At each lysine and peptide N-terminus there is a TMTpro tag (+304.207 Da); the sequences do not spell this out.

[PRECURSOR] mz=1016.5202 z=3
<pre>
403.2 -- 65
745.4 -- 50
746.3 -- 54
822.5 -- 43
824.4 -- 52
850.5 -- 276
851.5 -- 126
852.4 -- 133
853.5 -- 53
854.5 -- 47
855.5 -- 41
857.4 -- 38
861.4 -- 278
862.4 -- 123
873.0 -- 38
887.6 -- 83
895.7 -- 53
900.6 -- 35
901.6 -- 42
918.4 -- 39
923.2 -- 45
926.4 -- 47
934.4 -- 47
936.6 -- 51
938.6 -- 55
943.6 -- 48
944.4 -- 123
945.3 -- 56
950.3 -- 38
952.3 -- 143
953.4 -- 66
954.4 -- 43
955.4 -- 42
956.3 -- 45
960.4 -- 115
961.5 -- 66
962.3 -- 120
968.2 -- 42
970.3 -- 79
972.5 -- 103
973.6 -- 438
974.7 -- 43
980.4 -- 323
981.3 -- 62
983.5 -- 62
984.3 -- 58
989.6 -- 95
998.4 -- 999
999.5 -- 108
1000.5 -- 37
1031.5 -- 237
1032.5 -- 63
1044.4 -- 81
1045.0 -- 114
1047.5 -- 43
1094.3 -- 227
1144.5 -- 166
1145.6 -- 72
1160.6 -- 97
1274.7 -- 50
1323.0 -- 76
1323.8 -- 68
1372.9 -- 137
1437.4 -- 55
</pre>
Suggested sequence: LATEQAELNNTDADIIAVDDEVVER (90%)
Elemental formula: C122[13C]7H212N32[15N]2O50
Monoisotopic mass: 3046.5267 Da
Matched intensity: 35%
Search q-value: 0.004
Order not fixed by the main ion series: L1-A6, N10-I15, D20-V22, E24-R25
Ion assignments:
<pre>
403.2 -- 65 (y3)
745.4 -- 50 (?)
746.3 -- 54 (y6)
822.5 -- 43 (?)
824.4 -- 52 (?)
850.5 -- 276 (?)
851.5 -- 126 (?)
852.4 -- 133 (?)
853.5 -- 53 (?)
854.5 -- 47 (?)
855.5 -- 41 (?)
857.4 -- 38 (?)
861.4 -- 278 (y7)
862.4 -- 123 (y7 isotope)
873.0 -- 38 (?)
887.6 -- 83 (y16 2+)
895.7 -- 53 (?)
900.6 -- 35 (?)
901.6 -- 42 (b6-NH3)
918.4 -- 39 (b6)
923.2 -- 45 (?)
926.4 -- 47 (?)
934.4 -- 47 (?)
936.6 -- 51 (?)
938.6 -- 55 (?)
943.6 -- 48 (?)
944.4 -- 123 (y17 2+)
945.3 -- 56 (?)
950.3 -- 38 (?)
952.3 -- 143 (b15 2+)
953.4 -- 66 (?)
954.4 -- 43 (?)
955.4 -- 42 (?)
956.3 -- 45 (?)
960.4 -- 115 (y8)
961.5 -- 66 (y8 isotope)
962.3 -- 120 (?)
968.2 -- 42 (?)
970.3 -- 79 (?)
972.5 -- 103 (?)
973.6 -- 438 (?)
974.7 -- 43 (?)
980.4 -- 323 (?)
981.3 -- 62 (?)
983.5 -- 62 (?)
984.3 -- 58 (?)
989.6 -- 95 (?)
998.4 -- 999 (?)
999.5 -- 108 (?)
1000.5 -- 37 (?)
1031.5 -- 237 (y9)
1032.5 -- 63 (y9 isotope)
1044.4 -- 81 (?)
1045.0 -- 114 (b17 2+)
1047.5 -- 43 (b7)
1094.3 -- 227 (b18 2+)
1144.5 -- 166 (y10)
1145.6 -- 72 (y10 isotope)
1160.6 -- 97 (b8)
1274.7 -- 50 (b9)
1323.0 -- 76 (?)
1323.8 -- 68 (?)
1372.9 -- 137 (b23 2+)
1437.4 -- 55 (?)
</pre>

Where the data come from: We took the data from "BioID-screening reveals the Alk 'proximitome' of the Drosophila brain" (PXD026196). The specimen is from Drosophila melanogaster. Digestion of the proteins employed trypsin. Instrument used: Orbitrap Fusion Lumos. Fragmentation used: CID. The fragment scans are low resolution (about ±0.5 m/z).